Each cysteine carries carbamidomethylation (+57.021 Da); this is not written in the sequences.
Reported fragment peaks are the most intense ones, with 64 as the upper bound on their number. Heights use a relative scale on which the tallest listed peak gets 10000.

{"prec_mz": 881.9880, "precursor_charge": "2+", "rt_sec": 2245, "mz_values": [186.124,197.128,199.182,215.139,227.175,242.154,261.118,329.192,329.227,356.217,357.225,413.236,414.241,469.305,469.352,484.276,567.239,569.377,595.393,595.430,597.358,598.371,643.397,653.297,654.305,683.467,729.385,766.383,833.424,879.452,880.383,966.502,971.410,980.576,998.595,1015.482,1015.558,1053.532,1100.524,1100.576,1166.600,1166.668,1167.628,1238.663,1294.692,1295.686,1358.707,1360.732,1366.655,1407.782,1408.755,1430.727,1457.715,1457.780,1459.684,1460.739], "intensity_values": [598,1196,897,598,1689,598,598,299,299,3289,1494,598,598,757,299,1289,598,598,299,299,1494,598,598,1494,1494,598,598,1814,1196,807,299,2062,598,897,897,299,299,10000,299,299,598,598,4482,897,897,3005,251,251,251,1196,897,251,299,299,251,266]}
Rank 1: ILEIGALSSLLSNNYR
Conf.: 99%
PTMs: none
Formula: C78H131N21O25
Theoretical neutral mass: 1761.9625 Da
Precursor error: -0.6 ppm
Bond coverage: 9 of 15
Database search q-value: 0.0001
Precursor neutral mass: 1761.961 Da
Ions assigned: 199.182: a(2); 227.175: b(2); 356.217: b(3); 413.236: internal LEIG; 469.305: b(4); 597.358: b(6); 653.297: y(5); 766.383: y(6); 879.452: y(7); 966.502: y(8); 1053.532: y(9); 1166.600: y(10); 1294.692: y(12); 1407.782: y(13); 1408.755: b(14)-NH3

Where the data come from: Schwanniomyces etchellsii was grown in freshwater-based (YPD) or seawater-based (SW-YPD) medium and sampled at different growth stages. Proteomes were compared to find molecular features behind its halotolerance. Conditions of this sample: organism: Schwanniomyces etchellsii; strain: CECT 11406; material: yeast cells. Protein cleavage by trypsin. Instrument of acquisition: TripleTOF 6600+.